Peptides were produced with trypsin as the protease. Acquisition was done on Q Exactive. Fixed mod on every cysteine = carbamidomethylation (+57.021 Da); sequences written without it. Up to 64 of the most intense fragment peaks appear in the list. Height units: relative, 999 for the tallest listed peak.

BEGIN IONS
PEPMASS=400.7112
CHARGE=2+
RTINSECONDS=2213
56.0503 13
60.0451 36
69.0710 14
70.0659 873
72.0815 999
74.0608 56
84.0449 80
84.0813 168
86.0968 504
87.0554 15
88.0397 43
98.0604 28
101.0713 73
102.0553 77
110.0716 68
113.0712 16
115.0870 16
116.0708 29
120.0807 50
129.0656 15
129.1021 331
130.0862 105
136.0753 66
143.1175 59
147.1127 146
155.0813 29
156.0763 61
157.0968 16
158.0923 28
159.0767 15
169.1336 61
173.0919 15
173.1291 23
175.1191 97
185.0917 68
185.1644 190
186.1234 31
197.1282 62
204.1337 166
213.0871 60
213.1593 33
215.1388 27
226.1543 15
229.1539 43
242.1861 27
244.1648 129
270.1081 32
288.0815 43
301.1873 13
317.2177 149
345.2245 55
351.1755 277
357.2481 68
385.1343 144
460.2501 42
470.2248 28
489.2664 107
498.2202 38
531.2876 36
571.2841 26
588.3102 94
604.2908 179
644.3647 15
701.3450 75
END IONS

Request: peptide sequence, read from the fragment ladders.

Precursor neutral mass is 799.408 Da (m/z 400.7112, charge state 2+).

y ladder as read from the C-terminus, with water plus a proton (19.018) as the base:
y1 147.1127: +128.0949 = K
y2 204.1337: +57.0210 = G
y3 317.2177: +113.0840 = L/I
y5 489.2664: +172.0487 = perhaps D + G (order unknown)
y6 604.2908: +115.0244 = D
y7 701.3450: +97.0542 = P
Last y -> MH+ (whole peptide): 99.07 = V

Together the steps give VPD[gap 172.0487]LGK, with each open stretch written as its mass. Each L may be isoleucine.

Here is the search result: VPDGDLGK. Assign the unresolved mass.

GD weighs 172.048, for the gap of 172.0487.
Its calculated mass is 799.408 Da, and the precursor gives 799.408.

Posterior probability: 0.99
Fragment ions: 70.0659 is imm P; 72.0815 is imm V; 84.0813 is imm K-17; 86.0968 is imm L/I; 88.0397 is imm D; 129.1021 is y1-18; 130.0862 is y1-17; 147.1127 is y1; 169.1336 is a2; 185.0917 is internal PD-28; 186.1234 is y2-18; 197.1282 is b2; 204.1337 is y2; 213.0871 is internal PD; 270.1081 is internal PDG; 288.0815 is internal DGD; 317.2177 is y3; 351.1755 is y7^2; 385.1343 is internal PDGD; 489.2664 is y5; 498.2202 is internal PDGDL; 604.2908 is y6; 701.3450 is y7